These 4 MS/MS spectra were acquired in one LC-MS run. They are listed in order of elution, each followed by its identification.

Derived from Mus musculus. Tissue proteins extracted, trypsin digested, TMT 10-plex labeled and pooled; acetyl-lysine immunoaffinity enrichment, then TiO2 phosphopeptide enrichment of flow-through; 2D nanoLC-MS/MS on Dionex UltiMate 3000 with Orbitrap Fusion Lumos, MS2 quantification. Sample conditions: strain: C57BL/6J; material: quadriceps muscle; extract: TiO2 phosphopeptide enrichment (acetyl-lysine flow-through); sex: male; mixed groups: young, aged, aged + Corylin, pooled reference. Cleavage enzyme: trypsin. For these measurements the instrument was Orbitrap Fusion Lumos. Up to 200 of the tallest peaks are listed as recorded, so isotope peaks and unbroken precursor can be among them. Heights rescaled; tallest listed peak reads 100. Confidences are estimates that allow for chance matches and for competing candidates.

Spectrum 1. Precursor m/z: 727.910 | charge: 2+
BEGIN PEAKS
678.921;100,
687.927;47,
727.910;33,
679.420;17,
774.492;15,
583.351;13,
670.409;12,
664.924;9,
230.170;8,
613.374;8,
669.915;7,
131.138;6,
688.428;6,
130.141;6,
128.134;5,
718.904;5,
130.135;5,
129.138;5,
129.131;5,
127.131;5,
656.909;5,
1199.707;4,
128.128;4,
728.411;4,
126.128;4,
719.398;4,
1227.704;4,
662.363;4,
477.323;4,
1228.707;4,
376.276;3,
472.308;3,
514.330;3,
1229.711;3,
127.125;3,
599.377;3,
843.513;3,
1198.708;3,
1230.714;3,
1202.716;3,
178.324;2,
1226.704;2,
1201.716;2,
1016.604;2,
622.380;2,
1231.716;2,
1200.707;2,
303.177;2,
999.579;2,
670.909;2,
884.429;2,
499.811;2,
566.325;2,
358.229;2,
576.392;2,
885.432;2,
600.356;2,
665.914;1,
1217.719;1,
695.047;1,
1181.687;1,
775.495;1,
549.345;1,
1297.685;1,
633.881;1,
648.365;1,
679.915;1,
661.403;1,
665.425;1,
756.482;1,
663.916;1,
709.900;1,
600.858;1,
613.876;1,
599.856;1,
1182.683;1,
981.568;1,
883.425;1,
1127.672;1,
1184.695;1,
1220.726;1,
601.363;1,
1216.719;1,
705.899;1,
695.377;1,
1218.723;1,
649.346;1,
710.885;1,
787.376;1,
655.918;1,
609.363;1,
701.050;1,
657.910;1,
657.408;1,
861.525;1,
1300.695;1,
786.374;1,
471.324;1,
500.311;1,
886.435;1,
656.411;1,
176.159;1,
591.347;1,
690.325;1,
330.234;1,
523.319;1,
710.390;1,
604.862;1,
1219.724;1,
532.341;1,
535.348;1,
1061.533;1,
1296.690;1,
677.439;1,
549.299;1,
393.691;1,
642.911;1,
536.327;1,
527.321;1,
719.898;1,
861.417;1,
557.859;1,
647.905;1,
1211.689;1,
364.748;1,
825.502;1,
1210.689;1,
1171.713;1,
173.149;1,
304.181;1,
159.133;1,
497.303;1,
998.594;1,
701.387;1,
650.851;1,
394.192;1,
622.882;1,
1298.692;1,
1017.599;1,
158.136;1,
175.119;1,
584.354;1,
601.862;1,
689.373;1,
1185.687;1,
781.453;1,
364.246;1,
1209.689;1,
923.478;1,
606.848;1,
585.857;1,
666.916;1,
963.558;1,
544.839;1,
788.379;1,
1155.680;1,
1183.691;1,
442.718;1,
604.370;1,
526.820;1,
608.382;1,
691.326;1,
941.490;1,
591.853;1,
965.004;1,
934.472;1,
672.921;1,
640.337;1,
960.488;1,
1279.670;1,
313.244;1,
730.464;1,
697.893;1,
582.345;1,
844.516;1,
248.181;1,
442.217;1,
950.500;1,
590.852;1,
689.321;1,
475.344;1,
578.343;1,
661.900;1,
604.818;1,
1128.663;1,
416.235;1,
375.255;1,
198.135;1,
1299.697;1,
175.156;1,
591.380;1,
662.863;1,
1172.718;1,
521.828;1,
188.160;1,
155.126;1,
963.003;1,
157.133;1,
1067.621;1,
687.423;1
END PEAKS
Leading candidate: (+229.16)-QRS(+79.97)PTVTK(+229.16)
Reliability: near certain
Mods: a TMT 6/10/11-plex tag on the N-terminus, phosphorylation on S3 and a TMT 6/10/11-plex tag on K8
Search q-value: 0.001
Taxon: Mus musculus
Ion assignments: 126.128 (reporter), 127.125 (reporter), 127.131 (reporter), 128.128 (reporter), 128.134 (reporter), 129.131 (reporter), 129.138 (reporter), 130.135 (reporter), 130.141 (reporter), 131.138 (reporter), 230.170 (cleaved tag), 330.234 (a1), 358.229 (b1), 376.276 (y1), 477.323 (y2), 497.303 (b2-NH3), 514.330 (b2), 549.299 (y7^2), 576.392 (y3), 583.351 (b3-H3PO4), 584.354 (b3-H3PO4 isotope), 677.439 (y4), 678.921 (p-H3PO4^2), 679.420 (p-H3PO4^2 isotope), 718.904 (p-H2O^2), 727.910 (p^2), 728.411 (p^2 isotope), 756.482 (y5-H2O), 774.492 (y5), 775.495 (y5 isotope), 781.453 (b5-H3PO4), 843.513 (y6-H3PO4), 844.516 (y6-H3PO4 isotope), 861.417 (b5-H2O), 923.478 (y6-H2O), 941.490 (y6), 960.488 (b6-H2O), 981.568 (b7-H3PO4), 1061.533 (b7-H2O)

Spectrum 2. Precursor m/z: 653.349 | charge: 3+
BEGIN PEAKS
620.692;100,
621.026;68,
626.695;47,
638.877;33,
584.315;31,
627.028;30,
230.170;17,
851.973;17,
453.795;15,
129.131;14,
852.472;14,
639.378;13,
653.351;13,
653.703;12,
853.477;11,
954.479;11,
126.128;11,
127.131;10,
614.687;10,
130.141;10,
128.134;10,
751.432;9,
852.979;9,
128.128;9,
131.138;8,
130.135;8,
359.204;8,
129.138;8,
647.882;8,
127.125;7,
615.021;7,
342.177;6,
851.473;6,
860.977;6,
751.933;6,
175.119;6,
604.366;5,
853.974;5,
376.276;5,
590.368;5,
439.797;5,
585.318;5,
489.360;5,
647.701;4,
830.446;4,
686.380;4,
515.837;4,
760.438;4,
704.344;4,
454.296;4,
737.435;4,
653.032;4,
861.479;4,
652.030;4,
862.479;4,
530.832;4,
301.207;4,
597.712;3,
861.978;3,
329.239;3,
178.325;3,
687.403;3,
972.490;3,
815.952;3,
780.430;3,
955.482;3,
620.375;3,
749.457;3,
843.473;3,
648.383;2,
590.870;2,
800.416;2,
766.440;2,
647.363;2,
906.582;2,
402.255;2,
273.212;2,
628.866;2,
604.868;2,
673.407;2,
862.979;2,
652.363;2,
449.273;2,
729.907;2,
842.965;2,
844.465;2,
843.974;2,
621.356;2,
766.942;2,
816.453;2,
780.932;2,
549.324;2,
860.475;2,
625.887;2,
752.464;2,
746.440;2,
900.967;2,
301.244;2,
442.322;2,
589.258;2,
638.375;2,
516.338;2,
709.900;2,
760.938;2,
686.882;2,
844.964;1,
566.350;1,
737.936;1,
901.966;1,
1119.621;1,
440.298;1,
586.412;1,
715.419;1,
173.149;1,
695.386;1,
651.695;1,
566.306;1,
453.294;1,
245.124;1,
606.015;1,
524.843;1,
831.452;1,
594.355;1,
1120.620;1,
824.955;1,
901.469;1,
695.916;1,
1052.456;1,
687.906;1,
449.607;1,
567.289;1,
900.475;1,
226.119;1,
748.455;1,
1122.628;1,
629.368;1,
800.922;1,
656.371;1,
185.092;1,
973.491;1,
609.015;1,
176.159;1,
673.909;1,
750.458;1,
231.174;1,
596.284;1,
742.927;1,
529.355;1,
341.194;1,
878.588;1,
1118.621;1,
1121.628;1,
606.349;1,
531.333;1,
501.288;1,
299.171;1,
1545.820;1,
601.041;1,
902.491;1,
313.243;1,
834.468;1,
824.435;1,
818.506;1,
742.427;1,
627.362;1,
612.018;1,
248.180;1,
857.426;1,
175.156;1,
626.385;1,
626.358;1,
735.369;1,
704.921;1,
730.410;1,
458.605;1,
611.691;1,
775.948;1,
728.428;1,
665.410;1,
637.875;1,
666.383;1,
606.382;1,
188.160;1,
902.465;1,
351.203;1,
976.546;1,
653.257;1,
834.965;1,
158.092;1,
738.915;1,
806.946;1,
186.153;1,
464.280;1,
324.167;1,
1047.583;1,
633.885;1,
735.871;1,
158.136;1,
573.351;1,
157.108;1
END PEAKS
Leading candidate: (+229.16)-ATFK(+229.16)PGFS(+79.97)PQPSR
Reliability: near certain
Mods: a TMT 6/10/11-plex tag on the N-terminus, a TMT 6/10/11-plex tag on K4 and phosphorylation on S8
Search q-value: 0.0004
Taxon: Mus musculus
Ion assignments: 126.128 (reporter), 127.125 (reporter), 127.131 (reporter), 128.128 (reporter), 128.134 (reporter), 129.131 (reporter), 129.138 (reporter), 130.135 (reporter), 130.141 (reporter), 131.138 (reporter), 157.108 (y1-H2O), 158.092 (y1-NH3), 175.119 (y1), 185.092 (internal-PS), 226.119 (internal-PQ), 230.170 (cleaved tag), 231.174 (cleaved tag isotope), 245.124 (y2-NH3), 273.212 (a1), 301.207 (b1), 341.194 (y3-H2O), 342.177 (y3-NH3), 359.204 (y3), 402.255 (b2), 453.795 (b4^2), 454.296 (b4^2 isotope), 530.832 (b6^2), 531.333 (b6^2 isotope), 549.324 (b3), 566.306 (y5-H2O), 567.289 (y5-NH3), 584.315 (y5), 585.318 (y5 isotope), 604.366 (b7^2), 604.868 (b7^2 isotope), 606.382 (internal-TFK(+229.16)), 620.692 (p-H3PO4^3), 621.026 (p-H3PO4^3 isotope), 621.356 (p-H3PO4^3 2nd isotope), 638.877 (b8-H3PO4^2), 639.378 (b8-H3PO4^2 isotope), 653.351 (p^3), 656.371 (y10-H3PO4^2), 687.403 (b9-H3PO4^2), 687.906 (b9-H3PO4^2 isotope), 729.907 (y11-H3PO4^2), 730.410 (y11-H3PO4^2 isotope), 751.432 (b10-H3PO4^2), 751.933 (b10-H3PO4^2 isotope), 780.430 (y12-H3PO4^2), 780.932 (y12-H3PO4^2 isotope), 800.416 (b10^2), 800.922 (b10^2 isotope), 843.473 (b12-H3PO4^2), 843.974 (b12-H3PO4^2 isotope), 857.426 (y8-H3PO4), 878.588 (a4), 906.582 (b4), 954.479 (y9-H3PO4), 955.482 (y9-H3PO4 isotope), 1052.456 (y9)

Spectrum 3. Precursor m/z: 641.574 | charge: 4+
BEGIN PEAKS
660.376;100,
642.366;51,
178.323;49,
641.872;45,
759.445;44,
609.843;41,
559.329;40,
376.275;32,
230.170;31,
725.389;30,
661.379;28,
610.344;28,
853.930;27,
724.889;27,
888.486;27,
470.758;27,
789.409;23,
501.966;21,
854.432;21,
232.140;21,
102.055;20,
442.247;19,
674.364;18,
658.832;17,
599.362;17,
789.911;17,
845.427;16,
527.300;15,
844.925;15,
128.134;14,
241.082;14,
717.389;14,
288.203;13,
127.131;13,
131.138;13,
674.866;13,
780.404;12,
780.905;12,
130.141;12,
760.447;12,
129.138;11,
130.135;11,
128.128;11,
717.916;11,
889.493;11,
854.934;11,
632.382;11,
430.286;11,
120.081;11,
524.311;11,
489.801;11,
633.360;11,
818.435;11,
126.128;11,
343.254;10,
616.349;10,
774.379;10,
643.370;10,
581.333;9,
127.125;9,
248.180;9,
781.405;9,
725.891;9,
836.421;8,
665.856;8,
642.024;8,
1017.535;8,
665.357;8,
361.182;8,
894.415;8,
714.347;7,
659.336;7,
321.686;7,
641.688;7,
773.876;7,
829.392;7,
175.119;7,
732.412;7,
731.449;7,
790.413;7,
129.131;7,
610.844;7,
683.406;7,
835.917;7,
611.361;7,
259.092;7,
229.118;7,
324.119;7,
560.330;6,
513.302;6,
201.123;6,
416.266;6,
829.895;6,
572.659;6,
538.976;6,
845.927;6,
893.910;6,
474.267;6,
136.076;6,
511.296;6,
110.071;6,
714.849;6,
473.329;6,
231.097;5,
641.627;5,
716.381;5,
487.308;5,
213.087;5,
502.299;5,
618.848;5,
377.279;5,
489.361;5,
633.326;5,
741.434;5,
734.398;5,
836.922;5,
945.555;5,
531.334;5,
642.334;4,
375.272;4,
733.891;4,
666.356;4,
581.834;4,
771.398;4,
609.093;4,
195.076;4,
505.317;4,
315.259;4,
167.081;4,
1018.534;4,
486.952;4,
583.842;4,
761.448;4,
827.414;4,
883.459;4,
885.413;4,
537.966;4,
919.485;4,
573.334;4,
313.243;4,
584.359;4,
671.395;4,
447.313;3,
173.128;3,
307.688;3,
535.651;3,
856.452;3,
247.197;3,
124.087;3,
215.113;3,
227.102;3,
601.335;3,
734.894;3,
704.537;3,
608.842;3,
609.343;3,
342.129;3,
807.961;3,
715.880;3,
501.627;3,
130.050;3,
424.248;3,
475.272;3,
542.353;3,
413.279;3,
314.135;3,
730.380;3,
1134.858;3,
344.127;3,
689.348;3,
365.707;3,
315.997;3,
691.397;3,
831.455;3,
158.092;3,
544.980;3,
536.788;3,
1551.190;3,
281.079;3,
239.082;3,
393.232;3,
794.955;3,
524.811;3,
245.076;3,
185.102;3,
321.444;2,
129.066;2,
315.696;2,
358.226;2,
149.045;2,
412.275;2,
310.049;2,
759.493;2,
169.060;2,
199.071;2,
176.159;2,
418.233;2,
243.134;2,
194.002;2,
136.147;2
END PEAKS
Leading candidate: (+229.16)-LSETVEETEGNS(+79.97)FK(+229.16)LEGR
Reliability: near certain
Mods: a TMT 6/10/11-plex tag on the N-terminus, phosphorylation on S12 and a TMT 6/10/11-plex tag on K14
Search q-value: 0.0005
Taxon: Mus musculus
Ion assignments: 102.055 (immonium E), 120.081 (immonium F), 126.128 (reporter), 127.125 (reporter), 127.131 (reporter), 128.128 (reporter), 128.134 (reporter), 129.131 (reporter), 129.138 (reporter), 130.135 (reporter), 130.141 (reporter), 131.138 (reporter), 158.092 (y1-NH3), 173.128 (internal-TV-CO), 175.119 (y1), 201.123 (internal-TV), 213.087 (internal-ET-H2O), 215.113 (y2-NH3), 229.118 (internal-VE), 230.170 (cleaved tag), 231.097 (internal-ET), 232.140 (y2), 241.082 (internal-EE-H2O), 243.134 (internal-LE), 259.092 (internal-EE), 315.259 (a1), 343.254 (b1), 361.182 (y3), 412.275 (b2-H2O), 416.266 (y5^2), 430.286 (b2), 474.267 (y4), 475.272 (y4 isotope), 489.801 (y6^2), 524.311 (y7-H3PO4^2), 524.811 (y7-H3PO4^2 isotope), 531.334 (a3), 559.329 (b3), 560.330 (b3 isotope), 581.333 (y8-H3PO4^2), 581.834 (y8-H3PO4^2 isotope), 609.843 (y9-H3PO4^2), 610.344 (y9-H3PO4^2 isotope), 610.844 (y9-H3PO4^2 2nd isotope), 632.382 (a4), 658.832 (y9^2), 659.336 (y9^2 isotope), 660.376 (b4), 661.379 (b4 isotope), 674.364 (y10-H3PO4^2), 674.866 (y10-H3PO4^2 isotope), 714.347 (y10-H2O^2), 714.849 (y10-H2O^2 isotope), 724.889 (y11-H3PO4^2), 725.389 (y11-H3PO4^2 isotope), 725.891 (y11-H3PO4^2 2nd isotope), 731.449 (a5), 741.434 (b5-H2O), 759.445 (b5), 760.447 (b5 isotope), 761.448 (b5 2nd isotope), 773.876 (y11^2), 774.379 (y11^2 isotope), 789.409 (y12-H3PO4^2), 789.911 (y12-H3PO4^2 isotope), 790.413 (y12-H3PO4^2 2nd isotope), 829.392 (y12-H2O^2), 829.895 (y12-H2O^2 isotope), 853.930 (y13-H3PO4^2), 854.432 (y13-H3PO4^2 isotope), 854.934 (y13-H3PO4^2 2nd isotope), 888.486 (b6), 889.493 (b6 isotope), 893.910 (y13-H2O^2), 894.415 (y13-H2O^2 isotope), 1017.535 (b7), 1018.534 (b7 isotope)

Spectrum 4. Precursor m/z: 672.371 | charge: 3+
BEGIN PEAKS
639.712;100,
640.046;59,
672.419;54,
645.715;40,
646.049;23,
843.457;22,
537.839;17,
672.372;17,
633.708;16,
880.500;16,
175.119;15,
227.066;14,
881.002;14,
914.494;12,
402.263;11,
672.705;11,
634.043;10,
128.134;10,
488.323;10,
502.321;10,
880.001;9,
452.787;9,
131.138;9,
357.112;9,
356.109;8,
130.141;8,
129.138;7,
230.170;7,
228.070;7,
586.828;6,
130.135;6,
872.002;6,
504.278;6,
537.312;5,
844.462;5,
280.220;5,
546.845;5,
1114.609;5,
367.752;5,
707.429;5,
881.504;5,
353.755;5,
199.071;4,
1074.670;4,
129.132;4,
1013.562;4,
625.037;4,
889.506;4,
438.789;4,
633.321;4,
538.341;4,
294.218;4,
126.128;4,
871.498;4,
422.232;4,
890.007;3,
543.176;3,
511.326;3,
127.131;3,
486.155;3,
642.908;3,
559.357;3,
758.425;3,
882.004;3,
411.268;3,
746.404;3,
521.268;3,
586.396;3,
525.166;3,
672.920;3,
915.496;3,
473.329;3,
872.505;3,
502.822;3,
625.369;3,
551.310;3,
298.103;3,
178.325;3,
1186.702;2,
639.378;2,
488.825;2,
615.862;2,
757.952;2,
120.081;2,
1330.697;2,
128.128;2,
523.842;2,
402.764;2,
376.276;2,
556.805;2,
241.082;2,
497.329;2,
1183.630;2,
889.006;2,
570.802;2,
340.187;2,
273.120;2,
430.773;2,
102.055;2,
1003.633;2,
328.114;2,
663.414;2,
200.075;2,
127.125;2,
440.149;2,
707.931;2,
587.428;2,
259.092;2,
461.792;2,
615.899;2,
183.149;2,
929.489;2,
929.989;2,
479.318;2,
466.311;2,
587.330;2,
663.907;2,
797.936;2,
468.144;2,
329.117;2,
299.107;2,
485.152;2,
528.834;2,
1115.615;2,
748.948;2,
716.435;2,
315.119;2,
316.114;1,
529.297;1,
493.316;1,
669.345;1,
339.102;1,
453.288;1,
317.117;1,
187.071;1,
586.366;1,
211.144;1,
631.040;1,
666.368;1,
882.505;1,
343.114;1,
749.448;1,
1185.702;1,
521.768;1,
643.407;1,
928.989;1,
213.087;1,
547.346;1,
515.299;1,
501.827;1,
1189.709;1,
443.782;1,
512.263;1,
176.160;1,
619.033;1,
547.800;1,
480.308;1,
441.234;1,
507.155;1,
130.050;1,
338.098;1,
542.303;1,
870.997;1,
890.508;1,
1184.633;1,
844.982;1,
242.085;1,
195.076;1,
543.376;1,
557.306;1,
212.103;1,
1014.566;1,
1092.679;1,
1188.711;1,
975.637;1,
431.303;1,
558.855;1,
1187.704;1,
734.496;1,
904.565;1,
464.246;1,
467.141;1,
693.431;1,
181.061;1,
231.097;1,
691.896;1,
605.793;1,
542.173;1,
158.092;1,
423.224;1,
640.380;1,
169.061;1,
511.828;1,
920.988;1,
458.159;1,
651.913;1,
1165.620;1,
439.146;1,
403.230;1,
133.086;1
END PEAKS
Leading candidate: (+229.16)-K(+229.16)FS(+79.97)TVAPLETLDR
Reliability: near certain
Mods: a TMT 6/10/11-plex tag on the N-terminus, a TMT 6/10/11-plex tag on K1 and phosphorylation on S3
Taxon: Mus musculus
Ion assignments: 102.055 (immonium E), 120.081 (immonium F), 126.128 (reporter), 127.125 (reporter), 127.131 (reporter), 128.128 (reporter), 128.134 (reporter), 129.132 (reporter), 129.138 (reporter), 130.135 (reporter), 130.141 (reporter), 131.138 (reporter), 158.092 (y1-NH3), 175.119 (y1), 183.149 (internal-PL-CO), 211.144 (internal-PL), 213.087 (internal-ET-H2O), 230.170 (cleaved tag), 231.097 (internal-ET), 273.120 (y2-NH3), 294.218 (b1^2), 340.187 (internal-PLE), 367.752 (b2^2), 402.263 (b3-H3PO4^2), 402.764 (b3-H3PO4^2 isotope), 403.230 (y3), 422.232 (y7^2), 441.234 (internal-PLET), 452.787 (b4-H3PO4^2), 453.288 (b4-H3PO4^2 isotope), 502.321 (b5-H3PO4^2), 502.822 (b5-H3PO4^2 isotope), 504.278 (y4), 537.839 (b6-H3PO4^2), 538.341 (b6-H3PO4^2 isotope), 542.303 (b5-H2O^2), 551.310 (b5^2), 586.366 (b7-H3PO4^2), 586.828 (b6^2), 587.330 (b6^2 isotope), 587.428 (b1), 633.321 (y5), 639.712 (p-H3PO4^3), 640.046 (p-H3PO4^3 isotope), 640.380 (p-H3PO4^3 2nd isotope), 642.908 (b8-H3PO4^2), 643.407 (b8-H3PO4^2 isotope), 666.368 (p-H2O^3), 669.345 (internal-PLETLD), 672.372 (p^3), 672.705 (p^3 isotope), 691.896 (b8^2), 707.429 (b9-H3PO4^2), 707.931 (b9-H3PO4^2 isotope), 734.496 (b2), 746.404 (y6), 757.952 (b10-H3PO4^2), 797.936 (b10-H2O^2), 843.457 (y7), 844.462 (y7 isotope), 872.002 (b12-H3PO4^2), 872.505 (b12-H3PO4^2 isotope), 904.565 (b4-H3PO4), 914.494 (y8), 915.496 (y8 isotope), 920.988 (b12^2), 1003.633 (b5-H3PO4), 1013.562 (y9), 1014.566 (y9 isotope), 1074.670 (b6-H3PO4), 1114.609 (y10), 1115.615 (y10 isotope), 1183.630 (y11-H3PO4), 1184.633 (y11-H3PO4 isotope), 1330.697 (y12-H3PO4)